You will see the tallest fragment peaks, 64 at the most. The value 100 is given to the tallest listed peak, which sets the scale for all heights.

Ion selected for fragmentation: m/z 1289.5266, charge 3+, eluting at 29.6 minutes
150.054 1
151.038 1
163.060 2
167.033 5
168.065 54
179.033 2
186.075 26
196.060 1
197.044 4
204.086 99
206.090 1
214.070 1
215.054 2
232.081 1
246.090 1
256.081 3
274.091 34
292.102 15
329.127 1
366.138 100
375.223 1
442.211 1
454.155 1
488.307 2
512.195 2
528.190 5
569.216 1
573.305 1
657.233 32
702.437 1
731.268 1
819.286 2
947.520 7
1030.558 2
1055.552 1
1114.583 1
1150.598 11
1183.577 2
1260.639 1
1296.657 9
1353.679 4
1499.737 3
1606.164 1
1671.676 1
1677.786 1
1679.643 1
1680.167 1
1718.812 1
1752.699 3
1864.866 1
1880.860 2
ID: N(HexNAc6Hex6Fuc1NeuAc2)MTLLVEK
Estimated confidence: 90%
Theoretical neutral mass: 3865.5577 Da
Precursor mass error: +0.1 ppm
Share of listed intensity explained: 89%
Bond coverage: 3 of 7
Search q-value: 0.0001
Residues the ladder does not order: N1-M2, T3-L4, V6-K8
Assignments: 168.065 -> HexNAc-2H2O, 186.075 -> HexNAc-H2O, 204.086 -> HexNAc, 246.090 -> b2, 274.091 -> NeuAc-H2O, 292.102 -> NeuAc, 329.127 -> b3-H2O, 366.138 -> HexHexNAc, 375.223 -> y3, 442.211 -> b4-H2O, 488.307 -> y4, 512.195 -> HexHexNAcFuc, 528.190 -> Hex2HexNAc, 573.305 -> b5, 657.233 -> HexHexNAcNeuAc, 702.437 -> y6, 947.520 -> Y0, 1150.598 -> Y1, 1296.657 -> Y1+Fuc, 1353.679 -> Y2, 1499.737 -> Y2+Fuc, 1677.786 -> Y4

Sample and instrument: Proteolytic enzyme: trypsin. Ions fragmented via HCD.